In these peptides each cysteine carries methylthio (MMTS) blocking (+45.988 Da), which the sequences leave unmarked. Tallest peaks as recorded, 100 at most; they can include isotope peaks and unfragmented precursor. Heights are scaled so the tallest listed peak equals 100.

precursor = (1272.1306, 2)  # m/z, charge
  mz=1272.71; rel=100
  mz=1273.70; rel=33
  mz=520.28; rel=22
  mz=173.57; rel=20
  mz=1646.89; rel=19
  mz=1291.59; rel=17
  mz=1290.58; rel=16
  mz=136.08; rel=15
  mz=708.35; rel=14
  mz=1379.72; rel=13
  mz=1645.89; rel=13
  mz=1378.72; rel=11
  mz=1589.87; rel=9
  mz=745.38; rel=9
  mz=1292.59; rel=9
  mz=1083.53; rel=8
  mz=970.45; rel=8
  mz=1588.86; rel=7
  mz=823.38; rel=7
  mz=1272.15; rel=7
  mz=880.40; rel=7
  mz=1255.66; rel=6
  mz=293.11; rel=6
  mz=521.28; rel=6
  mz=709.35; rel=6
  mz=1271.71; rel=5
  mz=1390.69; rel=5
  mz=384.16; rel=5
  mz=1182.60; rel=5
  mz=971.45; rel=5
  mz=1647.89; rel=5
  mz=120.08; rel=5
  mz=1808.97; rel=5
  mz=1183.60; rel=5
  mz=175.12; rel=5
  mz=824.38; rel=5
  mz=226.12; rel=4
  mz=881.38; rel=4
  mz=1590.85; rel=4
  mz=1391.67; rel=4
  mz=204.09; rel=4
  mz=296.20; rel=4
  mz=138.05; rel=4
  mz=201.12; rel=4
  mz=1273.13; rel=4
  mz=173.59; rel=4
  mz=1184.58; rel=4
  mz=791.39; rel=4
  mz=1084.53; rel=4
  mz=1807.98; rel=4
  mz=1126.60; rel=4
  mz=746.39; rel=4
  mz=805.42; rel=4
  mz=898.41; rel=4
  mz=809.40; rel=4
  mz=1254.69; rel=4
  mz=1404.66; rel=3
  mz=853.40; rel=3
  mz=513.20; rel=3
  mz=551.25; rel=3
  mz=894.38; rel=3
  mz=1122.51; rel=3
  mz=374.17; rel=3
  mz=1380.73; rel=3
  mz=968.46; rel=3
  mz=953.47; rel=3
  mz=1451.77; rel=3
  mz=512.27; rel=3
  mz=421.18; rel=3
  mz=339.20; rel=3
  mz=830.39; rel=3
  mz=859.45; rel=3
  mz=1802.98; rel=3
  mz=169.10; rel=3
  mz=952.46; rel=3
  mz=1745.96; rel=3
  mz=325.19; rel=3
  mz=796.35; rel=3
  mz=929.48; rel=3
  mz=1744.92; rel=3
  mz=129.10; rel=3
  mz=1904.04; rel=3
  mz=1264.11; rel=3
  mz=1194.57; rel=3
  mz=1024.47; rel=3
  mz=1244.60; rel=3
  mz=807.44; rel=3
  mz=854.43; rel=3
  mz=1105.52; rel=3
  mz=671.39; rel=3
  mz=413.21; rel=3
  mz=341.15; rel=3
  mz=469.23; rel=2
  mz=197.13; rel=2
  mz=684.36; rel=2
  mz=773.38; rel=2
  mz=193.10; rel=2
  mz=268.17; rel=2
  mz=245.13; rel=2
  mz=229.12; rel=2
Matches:
* GYYEQTGVGPLPVVLFN[Deamidated]GMPFEK	firm, 99%
Calculated mass: 2542.2454 Da | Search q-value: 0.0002 | Residues whose order the peaks leave open: G1-Y3, Q5-G7, P12-V13, G18-M19, P20-K23
Interpreted peaks: y4+ 520.28, y6+ 708.35, y7+ 823.38, y8+ 970.45, y9+ 1083.53, y10+ 1182.60, y12+ 1378.72, y13++ 746.39, y14+ 1588.86, y15+ 1645.89, y16+ 1744.92, b3+ 384.16, b4+ 513.20, b8+ 898.41, y1-H2O+ 129.10, b8-H2O+ 880.40, b8-NH3+ 881.38, b12-H2O+ 1244.60, a2+ 193.10, precursor++ 1272.15, internal PVV 296.20, internal PFE 374.17, internal YEQ 421.18, internal PVVLFN[Deamidated] 671.39, immonium F 120.08, immonium Y 136.08, y4+ isotope 521.28, y6+ isotope 709.35, y7+ isotope 824.38, y8+ isotope 971.45, y9+ isotope 1084.53, y10+ isotope 1183.60, y12+ isotope 1379.72, y12+ 2nd isotope 1380.73, y14+ isotope 1589.87, y15+ isotope 1646.89, y15+ 2nd isotope 1647.89

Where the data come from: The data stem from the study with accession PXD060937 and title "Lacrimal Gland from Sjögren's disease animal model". The sample was obtained from Mus musculus. Experimental condition: material: lacrimal gland; strain: NOR/LtJ (NOD-derived); health: Sjögren's disease model (dry eye); time: 38 weeks of age; extract: urea lysate, S-Trap tryptic digest. Digest: trypsin. The instrument was Orbitrap Fusion ETD, and the fragmentation method was HCD.